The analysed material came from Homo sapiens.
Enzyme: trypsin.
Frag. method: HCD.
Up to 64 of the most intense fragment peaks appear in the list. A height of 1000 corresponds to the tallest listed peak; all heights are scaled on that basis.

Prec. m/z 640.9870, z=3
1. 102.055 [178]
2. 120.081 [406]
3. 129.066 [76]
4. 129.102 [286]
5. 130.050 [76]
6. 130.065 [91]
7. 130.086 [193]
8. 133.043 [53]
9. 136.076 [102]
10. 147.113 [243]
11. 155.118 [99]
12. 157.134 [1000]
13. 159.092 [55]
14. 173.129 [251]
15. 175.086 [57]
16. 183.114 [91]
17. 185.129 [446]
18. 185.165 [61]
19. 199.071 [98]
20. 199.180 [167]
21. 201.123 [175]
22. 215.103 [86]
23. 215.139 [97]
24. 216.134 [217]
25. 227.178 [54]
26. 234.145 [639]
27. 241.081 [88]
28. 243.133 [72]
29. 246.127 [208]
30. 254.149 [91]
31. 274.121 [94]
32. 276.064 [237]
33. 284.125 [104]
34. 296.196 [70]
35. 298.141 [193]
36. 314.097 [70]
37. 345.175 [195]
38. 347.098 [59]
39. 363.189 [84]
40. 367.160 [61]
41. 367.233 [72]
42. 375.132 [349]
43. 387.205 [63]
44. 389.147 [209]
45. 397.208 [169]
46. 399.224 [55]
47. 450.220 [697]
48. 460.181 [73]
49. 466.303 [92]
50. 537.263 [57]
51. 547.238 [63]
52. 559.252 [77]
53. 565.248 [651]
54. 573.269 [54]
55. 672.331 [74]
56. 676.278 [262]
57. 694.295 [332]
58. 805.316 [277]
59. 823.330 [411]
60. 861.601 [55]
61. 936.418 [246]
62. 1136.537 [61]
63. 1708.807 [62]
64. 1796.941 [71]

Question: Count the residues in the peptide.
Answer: 17 residues.

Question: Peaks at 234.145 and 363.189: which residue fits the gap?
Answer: gap=129.044; residue=glutamate (E); residue mass=129.043

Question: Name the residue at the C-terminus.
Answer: Lysine, written K.

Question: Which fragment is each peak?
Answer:
- 147.11: y1
- 234.15: y2
- 363.19: y3
- 450.22: y4
- 565.25: y5
- 694.30: y6
- 823.33: y7
- 936.42: y8
- 1136.54: y10
- 185.13: b2
- 399.22: b4
- 559.25: b5
- 129.10: y1-18
- 130.09: y1-17
- 216.13: y2-18
- 345.18: y3-18
- 547.24: y5-18
- 274.12: y5-18^2
- 676.28: y6-18
- 805.32: y7-18
- 157.13: a2
- 173.13: int. IS-28
- 183.11: int. IS-18
- 199.18: int. II-28
- 201.12: int. IS
- 215.10: int. VD
- 215.14: int. IE-28
- 227.18: int. II
- 243.13: int. IE
- 276.06: int. DC(cam)
- 375.13: int. VDC(cam)
- 387.21: int. C(cam)II
- 389.15: int. DC(cam)I
- 102.06: imm. E
- 133.04: imm. C(cam)

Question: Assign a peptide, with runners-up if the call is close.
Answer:
* AIVDC(cam)IISIIEEN(deam)SESK [99%]

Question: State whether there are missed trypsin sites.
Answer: None present.